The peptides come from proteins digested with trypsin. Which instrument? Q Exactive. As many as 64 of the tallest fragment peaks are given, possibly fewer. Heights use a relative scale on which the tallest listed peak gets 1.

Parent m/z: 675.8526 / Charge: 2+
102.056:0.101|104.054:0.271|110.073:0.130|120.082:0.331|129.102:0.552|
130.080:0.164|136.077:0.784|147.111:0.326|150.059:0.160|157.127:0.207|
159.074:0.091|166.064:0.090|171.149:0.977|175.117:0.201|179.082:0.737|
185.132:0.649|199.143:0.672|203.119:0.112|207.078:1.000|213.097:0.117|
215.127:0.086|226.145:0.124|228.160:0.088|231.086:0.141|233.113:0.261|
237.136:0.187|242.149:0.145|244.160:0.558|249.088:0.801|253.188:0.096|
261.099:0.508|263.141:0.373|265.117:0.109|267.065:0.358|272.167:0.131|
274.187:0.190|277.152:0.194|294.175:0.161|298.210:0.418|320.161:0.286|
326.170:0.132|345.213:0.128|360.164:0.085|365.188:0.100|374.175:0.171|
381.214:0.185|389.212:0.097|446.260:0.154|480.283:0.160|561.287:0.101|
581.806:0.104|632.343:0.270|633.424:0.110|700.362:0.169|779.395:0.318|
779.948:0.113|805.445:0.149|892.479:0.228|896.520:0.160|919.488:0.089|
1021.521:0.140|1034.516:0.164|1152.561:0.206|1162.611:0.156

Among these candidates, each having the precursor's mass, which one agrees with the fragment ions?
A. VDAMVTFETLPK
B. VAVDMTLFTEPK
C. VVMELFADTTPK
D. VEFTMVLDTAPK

C, which is VVMELFADTTPK.

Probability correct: 0.99
What each peak is: 147.111 [y1] | 345.213 [y3] | 446.260 [y4] | 561.287 [y5] | 779.395 [y7] | 892.479 [y8] | 1021.521 [y9] | 1152.561 [y10] | 199.143 [b2] | 129.102 [y1-H2O] | 171.149 [a2] | 374.175 [internal-MEL] | 102.056 [immonium E] | 104.054 [immonium M] | 120.082 [immonium F]